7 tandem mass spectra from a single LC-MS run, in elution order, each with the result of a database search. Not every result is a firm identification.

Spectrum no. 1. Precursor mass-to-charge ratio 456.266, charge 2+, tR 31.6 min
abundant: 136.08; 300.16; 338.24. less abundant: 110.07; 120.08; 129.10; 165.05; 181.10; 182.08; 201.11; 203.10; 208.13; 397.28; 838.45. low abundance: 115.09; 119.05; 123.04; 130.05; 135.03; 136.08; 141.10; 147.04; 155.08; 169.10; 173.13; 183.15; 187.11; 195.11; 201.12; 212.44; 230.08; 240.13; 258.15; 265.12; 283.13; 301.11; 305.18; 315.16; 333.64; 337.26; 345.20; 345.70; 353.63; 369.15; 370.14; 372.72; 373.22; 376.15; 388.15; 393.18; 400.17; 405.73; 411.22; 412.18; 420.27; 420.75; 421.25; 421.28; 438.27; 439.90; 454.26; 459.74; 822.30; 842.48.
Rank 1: no confident match

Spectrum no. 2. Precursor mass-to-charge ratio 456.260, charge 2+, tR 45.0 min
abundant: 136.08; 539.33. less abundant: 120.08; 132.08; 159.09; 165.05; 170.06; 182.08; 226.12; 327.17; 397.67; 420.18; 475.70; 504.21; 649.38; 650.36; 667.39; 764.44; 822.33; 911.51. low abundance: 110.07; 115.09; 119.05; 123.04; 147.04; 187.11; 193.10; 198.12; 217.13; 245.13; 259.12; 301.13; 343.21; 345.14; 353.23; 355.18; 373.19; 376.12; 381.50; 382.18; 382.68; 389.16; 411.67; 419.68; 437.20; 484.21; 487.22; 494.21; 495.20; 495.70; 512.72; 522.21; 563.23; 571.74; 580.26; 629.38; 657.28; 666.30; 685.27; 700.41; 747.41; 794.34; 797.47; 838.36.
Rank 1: FPQPVRPA
Reliability: probable, 95%
Intensity explained: 33%; Bonds covered: 5 of 7; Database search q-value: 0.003
Explained peaks: 187.11 -> y2+, 343.21 -> y3+, 539.33 -> y5+, 667.39 -> y6+, 764.44 -> y7+, 245.13 -> b2+, 373.19 -> b3+, 650.36 -> y6-NH3+, 747.41 -> y7-NH3+, 355.18 -> b3-H2O+, 217.13 -> a2+, 911.51 -> p+, 353.23 -> int. PVR, 120.08 -> immonium F

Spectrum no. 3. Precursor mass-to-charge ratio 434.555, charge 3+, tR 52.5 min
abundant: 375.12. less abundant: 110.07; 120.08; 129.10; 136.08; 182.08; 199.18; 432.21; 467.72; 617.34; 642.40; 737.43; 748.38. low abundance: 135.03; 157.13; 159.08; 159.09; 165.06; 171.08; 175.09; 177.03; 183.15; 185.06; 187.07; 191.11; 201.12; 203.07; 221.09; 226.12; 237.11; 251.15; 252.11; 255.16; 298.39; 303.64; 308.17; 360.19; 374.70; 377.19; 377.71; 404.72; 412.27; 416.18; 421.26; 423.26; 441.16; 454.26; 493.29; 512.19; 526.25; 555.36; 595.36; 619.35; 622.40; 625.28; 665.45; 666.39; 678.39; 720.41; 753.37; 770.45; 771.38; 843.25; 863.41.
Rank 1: HLGM[+15.9949]VPPCRLY
Reliability: uncertain, 60%
Close rivals: DSNRDYKKLY (outside chance, 10%)
The evidence is split between these peptides.
Explained peaks, taking the likeliest candidate: 182.08 -> y1+, 251.15 -> b2+, 308.17 -> b3+, 748.38 -> b7+, 374.70 -> b7++, 110.07 -> immonium H, 136.08 -> immonium Y

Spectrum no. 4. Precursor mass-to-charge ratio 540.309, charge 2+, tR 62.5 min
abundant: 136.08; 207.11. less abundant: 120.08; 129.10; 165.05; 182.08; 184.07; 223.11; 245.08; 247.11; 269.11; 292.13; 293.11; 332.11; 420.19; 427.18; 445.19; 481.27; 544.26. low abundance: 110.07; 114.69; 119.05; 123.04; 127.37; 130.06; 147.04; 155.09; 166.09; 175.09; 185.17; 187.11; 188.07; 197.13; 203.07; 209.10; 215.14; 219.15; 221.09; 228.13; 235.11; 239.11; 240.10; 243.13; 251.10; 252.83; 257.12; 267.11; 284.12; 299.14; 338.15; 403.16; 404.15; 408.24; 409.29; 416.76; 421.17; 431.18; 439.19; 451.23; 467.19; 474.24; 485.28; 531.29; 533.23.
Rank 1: unidentified

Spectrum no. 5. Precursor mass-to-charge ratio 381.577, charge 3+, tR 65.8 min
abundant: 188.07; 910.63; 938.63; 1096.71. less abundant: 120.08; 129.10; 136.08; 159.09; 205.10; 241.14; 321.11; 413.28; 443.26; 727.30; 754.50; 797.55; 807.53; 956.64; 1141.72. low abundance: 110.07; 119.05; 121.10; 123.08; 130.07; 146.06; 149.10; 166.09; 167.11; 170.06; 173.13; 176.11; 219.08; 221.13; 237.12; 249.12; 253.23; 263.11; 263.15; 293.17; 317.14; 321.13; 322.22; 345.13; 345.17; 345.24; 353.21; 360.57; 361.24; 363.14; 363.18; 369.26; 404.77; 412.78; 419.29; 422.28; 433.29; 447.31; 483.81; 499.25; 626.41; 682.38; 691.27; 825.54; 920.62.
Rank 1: RLRLSKALW
Reliability: probable, 85%
Intensity explained: 35%; Bonds covered: 4 of 8; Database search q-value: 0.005
Explained peaks: 205.10 -> y1+, 626.41 -> b5+, 754.50 -> b6+, 825.54 -> b7+, 413.28 -> b7++, 938.63 -> b8+, 807.53 -> b7-H2O+, 920.62 -> b8-H2O+, 797.55 -> a7+, 910.63 -> a8+, 159.09 -> immonium W

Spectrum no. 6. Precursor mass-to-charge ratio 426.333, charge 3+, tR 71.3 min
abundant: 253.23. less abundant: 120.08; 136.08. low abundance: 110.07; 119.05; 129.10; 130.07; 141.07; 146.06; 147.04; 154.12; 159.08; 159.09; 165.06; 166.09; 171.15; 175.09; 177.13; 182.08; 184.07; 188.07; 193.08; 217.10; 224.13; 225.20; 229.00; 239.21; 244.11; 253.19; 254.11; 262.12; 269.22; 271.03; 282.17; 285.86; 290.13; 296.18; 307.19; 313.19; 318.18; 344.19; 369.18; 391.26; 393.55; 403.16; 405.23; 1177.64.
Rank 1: unidentified

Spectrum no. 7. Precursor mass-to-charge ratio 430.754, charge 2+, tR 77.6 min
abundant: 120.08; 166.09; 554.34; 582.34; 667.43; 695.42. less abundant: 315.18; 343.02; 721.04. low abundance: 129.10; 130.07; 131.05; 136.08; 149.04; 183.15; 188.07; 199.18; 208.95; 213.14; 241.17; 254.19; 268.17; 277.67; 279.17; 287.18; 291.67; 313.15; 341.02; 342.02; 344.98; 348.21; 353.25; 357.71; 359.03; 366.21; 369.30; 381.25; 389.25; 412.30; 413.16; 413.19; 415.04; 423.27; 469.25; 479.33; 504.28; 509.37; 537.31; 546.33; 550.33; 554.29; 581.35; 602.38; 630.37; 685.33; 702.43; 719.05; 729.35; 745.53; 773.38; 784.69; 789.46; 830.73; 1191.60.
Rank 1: ASRPGLLF
Reliability: probable, 95%
Intensity explained: 75%; Bonds covered: 6 of 7; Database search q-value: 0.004
Explained peaks: 166.09 -> y1+, 279.17 -> y2+, 546.33 -> y5+, 702.43 -> y6+, 789.46 -> y7+, 315.18 -> b3+, 469.25 -> b5+, 582.34 -> b6+, 291.67 -> b6++, 695.42 -> b7+, 348.21 -> b7++, 287.18 -> a3+, 554.34 -> a6+, 667.43 -> a7+, 268.17 -> int. PGL, 381.25 -> int. PGLL, 120.08 -> immonium F

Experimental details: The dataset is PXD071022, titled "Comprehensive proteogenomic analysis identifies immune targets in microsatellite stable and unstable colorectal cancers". Sample from Homo sapiens. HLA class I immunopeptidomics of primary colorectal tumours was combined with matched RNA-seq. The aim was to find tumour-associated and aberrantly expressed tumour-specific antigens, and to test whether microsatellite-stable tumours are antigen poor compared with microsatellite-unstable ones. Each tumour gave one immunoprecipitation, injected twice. Conditions of this sample: material: primary tumor tissue (colon); clinical group: colorectal adenocarcinoma; extract: HLA class I peptides (W6/32 immunoprecipitation). Prep note: protease digestion skipped. For these measurements the instrument was Orbitrap Ascend.